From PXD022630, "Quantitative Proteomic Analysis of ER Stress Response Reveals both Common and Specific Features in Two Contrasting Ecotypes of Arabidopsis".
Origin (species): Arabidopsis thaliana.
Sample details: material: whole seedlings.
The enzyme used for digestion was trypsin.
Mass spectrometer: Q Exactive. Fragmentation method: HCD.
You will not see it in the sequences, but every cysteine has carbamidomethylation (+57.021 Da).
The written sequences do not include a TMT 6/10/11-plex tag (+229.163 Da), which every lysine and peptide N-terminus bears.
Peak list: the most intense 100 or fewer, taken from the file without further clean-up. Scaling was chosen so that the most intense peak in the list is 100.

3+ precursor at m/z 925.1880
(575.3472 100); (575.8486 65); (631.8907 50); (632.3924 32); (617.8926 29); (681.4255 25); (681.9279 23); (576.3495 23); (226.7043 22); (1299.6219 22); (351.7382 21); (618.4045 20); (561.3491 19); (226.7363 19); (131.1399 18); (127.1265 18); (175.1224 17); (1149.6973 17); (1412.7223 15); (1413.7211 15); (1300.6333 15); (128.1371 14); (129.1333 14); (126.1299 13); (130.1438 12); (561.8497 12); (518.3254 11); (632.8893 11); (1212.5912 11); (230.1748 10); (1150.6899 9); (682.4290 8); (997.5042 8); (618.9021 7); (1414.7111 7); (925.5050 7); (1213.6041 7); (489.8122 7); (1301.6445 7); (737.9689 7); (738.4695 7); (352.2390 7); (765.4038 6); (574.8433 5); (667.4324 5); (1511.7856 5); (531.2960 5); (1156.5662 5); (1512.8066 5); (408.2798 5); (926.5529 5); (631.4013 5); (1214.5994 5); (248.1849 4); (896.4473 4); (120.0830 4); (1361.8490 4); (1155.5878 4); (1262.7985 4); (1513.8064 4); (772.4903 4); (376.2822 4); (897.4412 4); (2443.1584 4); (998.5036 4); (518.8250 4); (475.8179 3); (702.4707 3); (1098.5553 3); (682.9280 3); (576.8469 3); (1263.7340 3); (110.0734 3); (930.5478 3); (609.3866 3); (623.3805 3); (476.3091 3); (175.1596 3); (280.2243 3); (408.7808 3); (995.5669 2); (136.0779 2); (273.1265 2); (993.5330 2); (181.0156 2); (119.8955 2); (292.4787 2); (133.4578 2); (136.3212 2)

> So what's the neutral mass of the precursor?
2772.542 Da. Working: subtract the proton mass 1.00728 from the m/z, then multiply by 3.

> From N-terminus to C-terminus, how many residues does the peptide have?
22 residues.

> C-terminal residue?
It is arginine (R).

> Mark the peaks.
b(6)++ 575.3472
b(6)++ iso1 575.8486
b(7)++ 631.8907
b(7)++ iso1 632.3924
b(8)++ 681.4255
b(8)++ iso1 681.9279
b(6)++ iso2 576.3495
y(13)+ 1299.6219
b(2)++ 351.7382
reporter ion 131.1399
reporter ion 127.1265
y(1)+ 175.1224
b(6)+ 1149.6973
y(14)+ 1412.7223
y(14)+ iso1 1413.7211
y(13)+ iso1 1300.6333
reporter ion 128.1371
reporter ion 129.1333
reporter ion 126.1299
reporter ion 130.1438
b(5)++ 518.3254
b(7)++ iso2 632.8893
y(12)+ 1212.5912
intact tag 230.1748
b(6)+ iso1 1150.6899
b(8)++ iso2 682.4290
y(9)+ 997.5042
y(14)+ iso2 1414.7111
y(12)+ iso1 1213.6041
b(4)++ 489.8122
y(13)+ iso2 1301.6445
b(9)++ 737.9689
b(9)++ iso1 738.4695
b(2)++ iso1 352.2390
y(7)+ 765.4038
y(15)+ 1511.7856
y(5)+ 531.2960
y(15)+ iso1 1512.8066
b(3)++ 408.2798
y(12)+ iso2 1214.5994
y(8)+ 896.4473
imm F 120.0830
b(8)+ 1361.8490
y(15)+ iso2 1513.8064
b(10)-H2O++ 772.4903
y(8)+ iso1 897.4412
y(9)+ iso1 998.5036
b(5)++ iso1 518.8250
b(2)+ 702.4707
y(10)+ 1098.5553
b(8)++ iso3 682.9280
b(6)++ iso3 576.8469
b(14)-H2O++ 930.5478
b(7)-NH3++ 623.3805
b(3)++ iso1 408.7808
imm Y 136.0779
y(2)-NH3+ 273.1265

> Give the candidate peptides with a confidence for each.
KDLYGNIVLSGGTTMFSGIADR
How sure: 99%

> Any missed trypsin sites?
No cut occurred after K1, so the count is 1.

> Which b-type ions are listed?
b2, b3, b4, b5, b6, b7, b8 and b9.

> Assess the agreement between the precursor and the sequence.
Referenced to the computed m/z of 925.1701, the error is +19.3 ppm.